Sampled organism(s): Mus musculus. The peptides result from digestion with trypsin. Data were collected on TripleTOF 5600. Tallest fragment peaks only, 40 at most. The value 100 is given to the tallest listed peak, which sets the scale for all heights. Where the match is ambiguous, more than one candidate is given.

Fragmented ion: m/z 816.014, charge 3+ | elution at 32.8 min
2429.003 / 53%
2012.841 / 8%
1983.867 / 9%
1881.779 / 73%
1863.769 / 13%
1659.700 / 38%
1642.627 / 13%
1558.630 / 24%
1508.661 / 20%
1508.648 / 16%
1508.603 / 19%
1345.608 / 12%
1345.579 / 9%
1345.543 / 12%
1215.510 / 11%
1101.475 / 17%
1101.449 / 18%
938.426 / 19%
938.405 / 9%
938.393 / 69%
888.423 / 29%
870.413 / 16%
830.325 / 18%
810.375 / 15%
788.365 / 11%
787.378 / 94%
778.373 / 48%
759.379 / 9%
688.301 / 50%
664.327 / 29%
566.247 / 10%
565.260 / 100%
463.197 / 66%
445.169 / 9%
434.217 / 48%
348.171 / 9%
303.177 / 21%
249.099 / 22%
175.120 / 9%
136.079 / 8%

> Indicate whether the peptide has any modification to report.
Yes, the following: cyclisation to pyroglutamate on the N-terminus and carbamidomethylation on C15.

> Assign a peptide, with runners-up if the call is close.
{"[Gln->pyro-Glu]-QHVDPQVTGGNDNYC[Carbamidomethyl]NVMMQR": "99%"}

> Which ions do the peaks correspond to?
175.12 -> y1, 249.10 -> b2, 303.18 -> y2, 348.17 -> b3, 434.22 -> y3, 463.20 -> b4, 565.26 -> y4, 664.33 -> y5, 688.30 -> b6, 759.38 -> a7, 778.37 -> y6, 787.38 -> b7, 830.33 -> y14^2, 870.41 -> b8-18, 888.42 -> b8, 938.41 -> y7, 1101.48 -> y8, 1215.51 -> y9, 1345.58 -> b13, 1508.65 -> b14, 1558.63 -> y13, 1642.63 -> y14-17, 1659.70 -> y14, 1863.77 -> b17-18, 1881.78 -> b17, 1983.87 -> y17, 2012.84 -> b18

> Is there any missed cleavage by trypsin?
No, none.

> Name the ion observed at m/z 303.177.
Assignment for m/z 303.177: y2, i.e. the last 2 residues (QR), charge 1+.

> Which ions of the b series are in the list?
b2, b3, b4, b6, b7, b8, b13, b14, b17 and b18.

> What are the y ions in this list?
y1, y2, y3, y4, y5, y6, y7, y8, y9, y13, y14 and y17.